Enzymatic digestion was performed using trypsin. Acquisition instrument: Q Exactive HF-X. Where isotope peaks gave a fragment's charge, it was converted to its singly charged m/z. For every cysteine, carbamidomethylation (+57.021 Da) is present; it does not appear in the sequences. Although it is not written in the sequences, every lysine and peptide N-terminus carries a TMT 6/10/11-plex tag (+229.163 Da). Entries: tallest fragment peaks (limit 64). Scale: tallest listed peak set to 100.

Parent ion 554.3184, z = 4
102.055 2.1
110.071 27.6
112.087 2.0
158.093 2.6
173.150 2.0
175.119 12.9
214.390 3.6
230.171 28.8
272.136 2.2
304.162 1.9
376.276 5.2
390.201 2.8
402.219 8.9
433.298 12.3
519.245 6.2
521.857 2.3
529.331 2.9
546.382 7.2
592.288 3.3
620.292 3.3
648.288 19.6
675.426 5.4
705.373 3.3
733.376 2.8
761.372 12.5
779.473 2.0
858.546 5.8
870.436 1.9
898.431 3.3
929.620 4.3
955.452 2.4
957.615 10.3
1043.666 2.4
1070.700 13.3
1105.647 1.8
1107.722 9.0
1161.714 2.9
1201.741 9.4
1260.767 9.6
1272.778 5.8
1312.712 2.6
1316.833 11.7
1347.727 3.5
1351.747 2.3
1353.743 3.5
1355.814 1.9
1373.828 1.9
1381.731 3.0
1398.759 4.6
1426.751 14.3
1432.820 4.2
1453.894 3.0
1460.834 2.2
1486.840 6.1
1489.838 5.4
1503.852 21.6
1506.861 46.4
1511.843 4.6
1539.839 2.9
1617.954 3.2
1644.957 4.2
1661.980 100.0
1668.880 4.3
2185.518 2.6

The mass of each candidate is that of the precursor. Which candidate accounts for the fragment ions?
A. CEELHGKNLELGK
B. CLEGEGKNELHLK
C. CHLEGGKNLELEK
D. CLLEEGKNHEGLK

CEELHGKNLELGK, choice A. Counting the matched b and y ions gives 16 for A, 2 for B, 2 for C and 6 for D.

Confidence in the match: 99%
Ion assignments:
* 376.276 = y1
* 433.298 = y2
* 546.382 = y3
* 675.426 = y4
* 1316.833 = y8
* 1453.894 = y9
* 390.201 = b1
* 519.245 = b2
* 648.288 = b3
* 761.372 = b4
* 898.431 = b5
* 955.452 = b6
* 1312.712 = b7
* 1426.751 = b8
* 1539.839 = b9
* 1668.880 = b10
* 705.373 = b8-NH3 2+
* 620.292 = a3
* 733.376 = a4
* 870.436 = a5
* 1398.759 = a8
* 1511.843 = a9
* 529.331 = internal GKN
* 102.055 = imm. E
* 110.071 = imm. H
* 230.171 = whole tag